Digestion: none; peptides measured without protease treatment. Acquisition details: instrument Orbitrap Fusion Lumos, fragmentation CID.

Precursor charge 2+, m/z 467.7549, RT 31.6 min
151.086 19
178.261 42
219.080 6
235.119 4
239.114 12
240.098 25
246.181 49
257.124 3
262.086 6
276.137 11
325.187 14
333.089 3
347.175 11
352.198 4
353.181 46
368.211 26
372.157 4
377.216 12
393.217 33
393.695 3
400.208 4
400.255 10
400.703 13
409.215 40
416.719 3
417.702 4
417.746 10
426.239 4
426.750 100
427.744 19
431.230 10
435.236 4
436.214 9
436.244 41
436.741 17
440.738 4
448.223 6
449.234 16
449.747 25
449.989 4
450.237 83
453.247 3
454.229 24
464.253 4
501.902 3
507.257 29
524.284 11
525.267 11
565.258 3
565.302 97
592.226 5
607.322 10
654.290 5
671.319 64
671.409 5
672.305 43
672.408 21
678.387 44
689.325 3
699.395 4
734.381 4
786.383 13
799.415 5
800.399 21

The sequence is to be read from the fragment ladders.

In neutral form, the 2+ precursor at m/z 467.7549 has a mass of 933.495 Da.

y series | from C-terminus | start H2O + H+ (19.018):
y2 246.181: +227.163 = a gap that fits K + V (order open)
y3 393.217: +147.036 = M(+15.99)
y4 464.253: +71.036 = A
y5 565.302: +101.049 = T
y6 678.387: +113.085 = L/I
From the final y ion to the full peptide (MH+): 256.12 = tentatively Q + Q

b series | from N-terminus | start H+ (1.007):
b2 257.124: +256.117 = tentatively Q + Q
b 689.325: +432.201 = an unresolved gap
Delta (MH+ - H2O - last b): 227.17 = a gap that fits K + V (order open)

Partial sequence: {256.117}LTAM(ox){227.163}. Each L may be isoleucine.

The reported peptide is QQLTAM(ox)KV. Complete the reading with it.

QQ accounts for the 256.117 gap (calc. 256.117).
KV accounts for the 227.163 gap (calc. 227.163).
The whole peptide comes to 933.495 Da, against 933.495 measured.

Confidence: 99%
Peak assignments: y5 = 565.302, b6-H2O = 671.319, y2 = 246.181, b3-NH3 = 353.181, y6 = 678.387, b6-NH3 = 672.305, b7++ = 409.215, y3 = 393.217, b2-NH3 = 240.098, b4-NH3 = 454.229, b7-NH3 = 800.399, b7-NH3++ = 400.703, b2-H2O = 239.114, internal M(ox)K = 276.137, b5-H2O = 524.284, b5-NH3 = 525.267, internal AM(ox)K = 347.175, y4-CH4SO = 400.255, internal AM(ox) = 219.080, internal TAM(ox)K = 448.223, b7-H2O = 799.415, y4 = 464.253, b3-H2O = 352.198, b7-H2O++ = 400.208, b4-H2O = 453.247, b2 = 257.124, b6 = 689.325